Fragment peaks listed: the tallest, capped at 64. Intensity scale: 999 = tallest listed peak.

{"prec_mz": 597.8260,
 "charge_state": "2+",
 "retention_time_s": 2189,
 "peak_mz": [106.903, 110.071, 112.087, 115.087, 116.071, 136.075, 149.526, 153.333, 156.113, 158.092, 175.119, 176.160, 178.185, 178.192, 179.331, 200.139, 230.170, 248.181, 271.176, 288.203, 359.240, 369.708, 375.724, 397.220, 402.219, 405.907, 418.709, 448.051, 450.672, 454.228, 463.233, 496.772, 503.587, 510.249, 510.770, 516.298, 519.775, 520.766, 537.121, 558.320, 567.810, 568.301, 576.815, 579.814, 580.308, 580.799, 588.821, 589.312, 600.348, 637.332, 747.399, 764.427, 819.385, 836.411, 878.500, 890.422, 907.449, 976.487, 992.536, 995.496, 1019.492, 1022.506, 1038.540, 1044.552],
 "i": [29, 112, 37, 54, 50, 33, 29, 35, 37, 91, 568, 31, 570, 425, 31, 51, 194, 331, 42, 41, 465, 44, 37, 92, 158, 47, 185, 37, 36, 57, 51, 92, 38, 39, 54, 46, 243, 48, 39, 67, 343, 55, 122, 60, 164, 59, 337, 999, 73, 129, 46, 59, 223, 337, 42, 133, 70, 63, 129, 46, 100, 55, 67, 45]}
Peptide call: [+229.1629]-GDRYDALR
Estimated probability: 90%
Runners-up: none in contention
Mods: a TMT 6/10/11-plex tag on the N-terminus; Calculated monoisotopic mass: 1193.6356 Da; Backbone bonds with an ion: 5 of 7; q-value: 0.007; Neutral mass: 1193.637 Da
Annotation: y1 175.119, y2 288.203, y3 359.240, y5 637.332, y6++ 397.220, b2 402.219, b3 558.320, b5 836.411, b5++ 418.709, b6 907.449, b6++ 454.228, b7++ 510.770, y1-NH3 158.092, y2-NH3 271.176, b5-NH3 819.385, b6-NH3 890.422, prec-H2O++ 588.821, prec-NH3++ 589.312, Imm-R-NH3 112.087, Imm-Y 136.075, tag ion 230.170

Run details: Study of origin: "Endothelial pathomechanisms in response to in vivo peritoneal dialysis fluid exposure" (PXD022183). Sample origin: Homo sapiens. Peptides were generated by digestion with trypsin. Instrument: Q Exactive (fragmentation by HCD).